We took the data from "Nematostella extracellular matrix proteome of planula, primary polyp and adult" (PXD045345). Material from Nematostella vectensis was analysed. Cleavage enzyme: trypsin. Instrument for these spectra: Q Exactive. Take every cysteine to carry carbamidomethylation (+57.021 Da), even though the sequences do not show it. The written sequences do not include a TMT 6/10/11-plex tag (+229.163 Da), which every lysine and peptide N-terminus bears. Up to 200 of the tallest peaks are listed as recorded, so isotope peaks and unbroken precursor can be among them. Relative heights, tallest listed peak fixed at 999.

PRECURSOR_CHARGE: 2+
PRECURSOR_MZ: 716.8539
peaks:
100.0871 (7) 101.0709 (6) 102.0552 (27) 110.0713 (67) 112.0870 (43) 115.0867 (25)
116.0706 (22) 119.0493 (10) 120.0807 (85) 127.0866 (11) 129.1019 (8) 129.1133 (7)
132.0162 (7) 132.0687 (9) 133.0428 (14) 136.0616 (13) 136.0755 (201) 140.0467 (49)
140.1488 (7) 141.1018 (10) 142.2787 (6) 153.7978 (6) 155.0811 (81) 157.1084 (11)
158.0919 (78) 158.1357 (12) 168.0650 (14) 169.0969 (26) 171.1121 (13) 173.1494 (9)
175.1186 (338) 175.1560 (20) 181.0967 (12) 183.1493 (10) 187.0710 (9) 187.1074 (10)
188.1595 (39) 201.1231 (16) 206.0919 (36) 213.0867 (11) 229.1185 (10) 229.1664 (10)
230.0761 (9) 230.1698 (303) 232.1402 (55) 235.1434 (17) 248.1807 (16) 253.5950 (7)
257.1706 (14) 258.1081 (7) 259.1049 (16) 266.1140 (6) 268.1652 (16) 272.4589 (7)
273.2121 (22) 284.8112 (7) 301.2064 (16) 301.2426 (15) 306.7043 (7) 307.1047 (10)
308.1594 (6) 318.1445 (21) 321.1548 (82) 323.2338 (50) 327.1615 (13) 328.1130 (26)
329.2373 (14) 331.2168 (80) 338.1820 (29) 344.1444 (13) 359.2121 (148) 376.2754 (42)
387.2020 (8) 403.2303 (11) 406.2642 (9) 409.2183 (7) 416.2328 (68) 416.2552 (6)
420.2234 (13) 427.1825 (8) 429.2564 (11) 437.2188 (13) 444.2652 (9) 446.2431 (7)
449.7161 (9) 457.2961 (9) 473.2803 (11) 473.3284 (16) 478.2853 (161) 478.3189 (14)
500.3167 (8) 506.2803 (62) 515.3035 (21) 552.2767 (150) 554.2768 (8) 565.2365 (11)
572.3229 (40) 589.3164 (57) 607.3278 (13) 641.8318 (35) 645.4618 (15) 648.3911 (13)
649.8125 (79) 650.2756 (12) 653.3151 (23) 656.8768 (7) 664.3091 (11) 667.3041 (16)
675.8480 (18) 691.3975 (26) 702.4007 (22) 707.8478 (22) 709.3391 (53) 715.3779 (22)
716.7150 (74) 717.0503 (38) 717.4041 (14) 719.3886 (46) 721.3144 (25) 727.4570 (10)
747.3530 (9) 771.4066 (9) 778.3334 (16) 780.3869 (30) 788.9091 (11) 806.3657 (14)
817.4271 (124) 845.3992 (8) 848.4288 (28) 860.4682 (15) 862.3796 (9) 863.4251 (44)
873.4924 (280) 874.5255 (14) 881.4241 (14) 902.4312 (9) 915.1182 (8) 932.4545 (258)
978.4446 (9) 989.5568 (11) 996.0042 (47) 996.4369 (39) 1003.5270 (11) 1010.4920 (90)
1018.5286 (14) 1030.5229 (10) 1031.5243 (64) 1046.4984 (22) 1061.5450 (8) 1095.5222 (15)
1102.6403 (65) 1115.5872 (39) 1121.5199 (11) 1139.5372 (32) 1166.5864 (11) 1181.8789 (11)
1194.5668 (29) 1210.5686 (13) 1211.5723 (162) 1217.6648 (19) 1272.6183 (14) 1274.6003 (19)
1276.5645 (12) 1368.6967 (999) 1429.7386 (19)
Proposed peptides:
* EFM[Oxidation]LDDVYR | 99%
Intensity explained: 40%
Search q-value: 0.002
Precursor neutral mass: 1431.693 Da
Order taken from the database: D6-V7
Fragment annotation: [(102.06, "imm E"), (112.09, "imm R-NH3"), (120.08, "imm F"), (129.11, "imm R"), (136.08, "imm Y"), (157.11, "y1-H2O"), (158.09, "y1-NH3"), (175.12, "y1"), (230.17, "cleaved tag"), (321.15, "y2-NH3"), (331.22, "a1"), (338.18, "y2"), (344.14, "internal LDD"), (359.21, "b1"), (420.22, "y3-NH3"), (478.29, "a2"), (506.28, "b2"), (552.28, "y4"), (589.32, "b3-CH4SO"), (650.28, "y5-NH3"), (653.32, "b3"), (667.30, "y5"), (702.40, "b4-CH4SO"), (707.85, "parent-H2O^2+"), (780.39, "y6"), (817.43, "b5-CH4SO"), (863.43, "y7-CH4SO"), (881.42, "b5"), (932.45, "b6-CH4SO"), (978.44, "b6-H2O"), (1010.49, "y8-CH4SO"), (1031.52, "b7-CH4SO"), (1095.52, "b7")]